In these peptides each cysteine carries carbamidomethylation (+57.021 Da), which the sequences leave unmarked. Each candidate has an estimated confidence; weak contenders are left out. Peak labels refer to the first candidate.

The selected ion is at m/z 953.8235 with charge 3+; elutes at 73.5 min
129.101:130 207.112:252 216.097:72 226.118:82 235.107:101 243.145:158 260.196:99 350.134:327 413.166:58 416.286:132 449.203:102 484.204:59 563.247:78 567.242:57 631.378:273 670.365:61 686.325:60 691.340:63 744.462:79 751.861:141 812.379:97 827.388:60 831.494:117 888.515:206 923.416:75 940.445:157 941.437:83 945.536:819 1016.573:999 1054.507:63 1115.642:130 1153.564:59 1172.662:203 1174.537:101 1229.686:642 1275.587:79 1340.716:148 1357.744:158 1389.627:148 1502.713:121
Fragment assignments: 260.196 y2 +LK, 416.286 y4 +GV, 631.378 y6 +SQ, 744.462 y7 +I, 831.494 y8 +S, 888.515 y9 +G, 945.536 y10 +G, 1016.573 y11 +A, 1115.642 y12 +V, 1172.662 y13 +G, 1229.686 y14 +G, 1357.744 y15 +Q, 235.107 b2 +SF, 350.134 b3 +D, 449.203 b4 +V, 563.247 b5 +N, 691.340 b6 +K, 1174.537 b11, 1275.587 b12 +T, 1389.627 b13 +N, 1502.713 b14 +L, 751.861 b14^2, 129.101 y1-H2O, 1340.716 y15-NH3, 670.365 y15-H2O^2, 207.112 a2, 216.097 TN internal, 243.145 NK internal, 413.166 PGEE internal, 484.204 PGEEA internal
Best hit: SFDVNKPGEEATNLQGGVAGGSISQGVLK
Estimated probability: 99%
PTMs: none
Molecular formula: C122H199N35O44
Mass error: +2.7 ppm
Intensity explained: 88%
Order not shown by the fragments: S1-F2, P7-A11, S24-Q25, G26-V27, L28-K29

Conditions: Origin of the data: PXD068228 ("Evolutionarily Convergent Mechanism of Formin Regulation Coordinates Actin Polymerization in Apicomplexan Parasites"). Sample origin: Toxoplasma gondii ME49. Recorded for this sample: strain: ME49; extract: in-gel tryptic digest. Proteolytic enzyme: trypsin. The spectra were recorded on Orbitrap Eclipse.